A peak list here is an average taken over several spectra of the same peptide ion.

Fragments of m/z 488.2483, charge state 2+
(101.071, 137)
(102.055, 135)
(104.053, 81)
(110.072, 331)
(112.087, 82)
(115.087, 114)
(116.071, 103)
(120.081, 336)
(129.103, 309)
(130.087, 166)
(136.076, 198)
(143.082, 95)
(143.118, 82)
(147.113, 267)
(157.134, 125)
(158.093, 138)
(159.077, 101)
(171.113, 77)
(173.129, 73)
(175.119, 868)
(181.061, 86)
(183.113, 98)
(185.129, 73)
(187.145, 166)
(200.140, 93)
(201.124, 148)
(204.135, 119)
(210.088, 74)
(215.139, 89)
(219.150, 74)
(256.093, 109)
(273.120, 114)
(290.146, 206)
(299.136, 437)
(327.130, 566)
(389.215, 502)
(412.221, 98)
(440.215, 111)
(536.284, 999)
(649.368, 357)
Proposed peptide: E(pyro)SGALFVDR
ID confidence: 99%
Mods: cyclisation to pyroglutamate on E1
Elemental formula: C43H66N12O14
Calculated monoisotopic mass: 974.4821 Da
Protein match: Inorganic pyrophosphatase (ppa, P0A7A9)
Peak assignments:
175.119: y1
290.146: y2
389.215: y3
536.284: y4
649.368: y5
256.093: b3
327.130: b4
440.215: b5
158.093: y1-NH3
273.120: y2-NH3
181.061: b2-H2O
299.136: a4
412.221: a5
157.134: internal-AL-CO
185.129: internal-AL
112.087: R-NH3 immonium
120.081: F immonium

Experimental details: Organism(s): Escherichia coli. Fragmentation by HCD.